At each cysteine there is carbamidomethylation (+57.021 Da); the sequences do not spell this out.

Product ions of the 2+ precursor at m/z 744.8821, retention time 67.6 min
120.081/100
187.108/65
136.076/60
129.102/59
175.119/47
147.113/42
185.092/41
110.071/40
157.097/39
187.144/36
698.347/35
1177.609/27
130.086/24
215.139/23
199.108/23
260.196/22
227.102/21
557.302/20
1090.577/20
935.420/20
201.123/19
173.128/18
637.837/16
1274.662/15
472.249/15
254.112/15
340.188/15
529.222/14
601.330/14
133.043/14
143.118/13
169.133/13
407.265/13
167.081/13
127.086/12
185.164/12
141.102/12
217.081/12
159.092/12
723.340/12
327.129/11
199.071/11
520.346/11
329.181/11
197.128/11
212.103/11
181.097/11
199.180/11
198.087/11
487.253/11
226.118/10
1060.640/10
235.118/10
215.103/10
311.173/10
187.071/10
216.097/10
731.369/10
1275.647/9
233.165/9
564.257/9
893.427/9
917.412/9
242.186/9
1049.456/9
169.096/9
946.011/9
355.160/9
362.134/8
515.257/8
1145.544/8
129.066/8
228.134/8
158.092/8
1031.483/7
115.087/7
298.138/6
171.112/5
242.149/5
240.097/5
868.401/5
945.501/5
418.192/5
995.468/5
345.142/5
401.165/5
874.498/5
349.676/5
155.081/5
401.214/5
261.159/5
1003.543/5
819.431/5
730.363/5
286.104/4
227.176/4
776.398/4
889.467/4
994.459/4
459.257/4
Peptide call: DVPSSEQPELFLK
How sure: 0.99
Lower-ranked matches: -
Precursor mass error: -0.8 ppm
Neutral mass: 1487.750 Da
Order not shown by the fragments: D1-V2, Q7-E9
Matched peaks: 147.113 is y1 +K | 260.196 is y2 +L | 407.265 is y3 +F | 520.346 is y4 +L | 874.498 is y7 +QPE | 1003.543 is y8 +E | 1090.577 is y9 +S | 1177.609 is y10 +S | 1274.662 is y11 +P | 637.837 is y11 2+ | 215.103 is b2 +DV | 129.102 is y1-H2O | 130.086 is y1-NH3 | 242.186 is y2-H2O | 187.108 is a2 | 327.129 is SEQ-H2O internal | 340.188 is PEL internal | 345.142 is SEQ internal | 355.160 is EQP internal | 401.165 is PSSE internal | 487.253 is PELF internal | 529.222 is PSSEQ internal | 120.081 is imm(F)

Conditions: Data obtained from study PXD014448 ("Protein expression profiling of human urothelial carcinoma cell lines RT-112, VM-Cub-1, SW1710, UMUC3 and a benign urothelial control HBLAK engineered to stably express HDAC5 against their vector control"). Taxonomy: Homo sapiens. Experimental condition: strain: UM-UC-3; material: cultured cells; genotype: HDAC5 overexpression (lentiviral); health: urothelial carcinoma; medium: DMEM GlutaMAX with 10% fetal calf serum. Proteins were subjected to digestion with trypsin. Measured on Q Exactive (HCD).